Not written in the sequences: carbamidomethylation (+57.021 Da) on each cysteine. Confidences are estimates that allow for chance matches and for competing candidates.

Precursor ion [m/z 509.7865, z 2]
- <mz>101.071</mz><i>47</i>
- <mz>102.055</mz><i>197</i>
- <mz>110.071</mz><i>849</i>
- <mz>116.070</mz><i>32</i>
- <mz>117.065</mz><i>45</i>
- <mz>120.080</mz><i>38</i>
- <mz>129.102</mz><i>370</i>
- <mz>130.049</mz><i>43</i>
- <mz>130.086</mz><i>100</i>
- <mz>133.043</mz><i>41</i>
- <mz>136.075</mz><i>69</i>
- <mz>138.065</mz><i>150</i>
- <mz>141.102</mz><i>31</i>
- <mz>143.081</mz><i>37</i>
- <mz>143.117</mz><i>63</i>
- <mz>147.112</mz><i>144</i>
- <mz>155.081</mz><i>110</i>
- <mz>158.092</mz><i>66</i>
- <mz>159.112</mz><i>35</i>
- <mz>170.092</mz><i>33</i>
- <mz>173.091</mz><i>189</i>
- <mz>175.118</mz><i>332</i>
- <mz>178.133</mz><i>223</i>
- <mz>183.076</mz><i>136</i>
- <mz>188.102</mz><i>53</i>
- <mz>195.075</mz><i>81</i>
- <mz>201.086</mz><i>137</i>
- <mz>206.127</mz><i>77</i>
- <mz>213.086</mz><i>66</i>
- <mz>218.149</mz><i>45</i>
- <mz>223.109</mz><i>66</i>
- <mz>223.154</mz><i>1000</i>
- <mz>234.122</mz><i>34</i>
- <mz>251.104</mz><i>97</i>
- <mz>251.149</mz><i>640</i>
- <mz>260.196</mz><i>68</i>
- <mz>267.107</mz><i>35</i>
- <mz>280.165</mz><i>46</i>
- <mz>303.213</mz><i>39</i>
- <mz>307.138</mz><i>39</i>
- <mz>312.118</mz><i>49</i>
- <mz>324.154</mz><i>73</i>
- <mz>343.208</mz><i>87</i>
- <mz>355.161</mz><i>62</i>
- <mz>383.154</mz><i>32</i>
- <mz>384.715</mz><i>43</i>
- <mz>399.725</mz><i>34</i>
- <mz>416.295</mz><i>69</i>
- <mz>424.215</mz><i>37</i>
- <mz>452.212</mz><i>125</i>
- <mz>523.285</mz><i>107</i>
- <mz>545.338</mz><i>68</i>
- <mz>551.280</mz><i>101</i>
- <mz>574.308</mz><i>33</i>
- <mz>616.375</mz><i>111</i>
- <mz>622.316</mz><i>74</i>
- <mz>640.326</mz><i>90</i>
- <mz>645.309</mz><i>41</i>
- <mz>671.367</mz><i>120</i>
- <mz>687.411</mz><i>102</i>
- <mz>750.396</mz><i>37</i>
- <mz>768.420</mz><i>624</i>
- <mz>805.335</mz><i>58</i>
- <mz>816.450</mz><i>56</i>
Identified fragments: y1 147.112, y2 218.149, y6 671.367, y7 768.420, y7++ 384.715, b2 251.149, y1-H2O 129.102, y1-NH3 130.086, a2 223.154, int PPE 324.154, int PEQ 355.161, int PPEQ 452.212, int PPEQV 551.280, int PPEQVA 622.316, immonium Q 101.071, immonium E 102.055, immonium H 110.071
Sequence: HLPPEQVAK
Certainty: 99%
Close rivals: none
Elemental formula: C46H75N13O13 | Error: -2.2 ppm | Bond coverage: 4 of 8 | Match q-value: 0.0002 | Neutral mass: 1017.558 Da

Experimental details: Protein cleavage by trypsin. The spectra come from Q Exactive HF, and fragmentation was by HCD.